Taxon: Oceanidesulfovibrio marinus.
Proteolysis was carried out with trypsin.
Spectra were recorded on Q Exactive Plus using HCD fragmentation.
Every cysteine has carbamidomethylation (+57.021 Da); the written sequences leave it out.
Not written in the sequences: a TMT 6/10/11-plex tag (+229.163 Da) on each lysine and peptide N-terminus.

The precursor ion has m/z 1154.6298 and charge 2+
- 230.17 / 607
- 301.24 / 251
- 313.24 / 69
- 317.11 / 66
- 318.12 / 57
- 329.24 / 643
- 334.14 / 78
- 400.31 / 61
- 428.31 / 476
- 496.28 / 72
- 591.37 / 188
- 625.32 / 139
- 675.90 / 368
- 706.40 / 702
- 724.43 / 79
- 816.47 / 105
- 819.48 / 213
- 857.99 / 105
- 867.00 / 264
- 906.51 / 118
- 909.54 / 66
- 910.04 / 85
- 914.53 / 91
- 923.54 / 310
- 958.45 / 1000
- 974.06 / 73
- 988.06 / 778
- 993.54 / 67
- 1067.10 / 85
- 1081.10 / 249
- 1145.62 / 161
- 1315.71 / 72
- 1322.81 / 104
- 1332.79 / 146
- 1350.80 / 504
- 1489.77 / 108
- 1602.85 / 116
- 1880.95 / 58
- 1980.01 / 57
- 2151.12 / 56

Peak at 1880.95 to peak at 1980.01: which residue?
Observed 99.06, residue mass 99.07, matched to valine (V).

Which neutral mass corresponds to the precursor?
The neutral mass is 2307.245 Da, from (m/z − 1.00728) × 2.

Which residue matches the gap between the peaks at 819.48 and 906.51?
Measured gap 87.03 versus residue mass 87.03: a match to serine (S).

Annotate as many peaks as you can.
334.14: y(2) +WE | 958.45: y(8) | 1315.71: y(9) +K | 1489.77: y(11) +SS | 1602.85: y(12) +I | 1880.95: y(14) +YD | 1980.01: y(15) +V | 329.24: b(1) +V | 428.31: b(2) +V | 591.37: b(3) +Y | 706.40: b(4) +D | 819.48: b(5) +I | 906.51: b(6) +S | 993.54: b(7) +S | 1350.80: b(8) +K | 675.90: b(8)^2+ | 724.43: b(9)^2+ +P | 816.47: b(11)^2+ +PS | 867.00: b(12)^2+ +T | 923.54: b(13)^2+ +I | 988.06: b(14)^2+ +E | 1081.10: b(15)^2+ +W | 1332.79: b(8)-H2O | 857.99: b(12)-H2O^2+ | 914.53: b(13)-H2O^2+ | 301.24: a(1) | 400.31: a(2) | 1322.81: a(8) | 1145.62: prec-H2O^2+ | 496.28: internal-PPSTI | 625.32: internal-PPSTIE | 230.17: tag ion

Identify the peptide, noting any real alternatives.
VVYDISSKPPSTIEWE
Conf.: 99%

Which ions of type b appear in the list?
b1, b2, b3, b4, b5, b6, b7, b8, b9, b11, b12, b13, b14 and b15.

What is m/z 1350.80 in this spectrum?
m/z 1350.80 = b(8); the first 8 residues (VVYDISSK), charge 1+.

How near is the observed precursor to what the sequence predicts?
Calculation gives m/z 1154.6275, hence an error of +2.0 ppm.

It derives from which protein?
GMP synthase [glutamine-hydrolyzing] (guaA, A0A6M4X9F0), residues 500 to 515.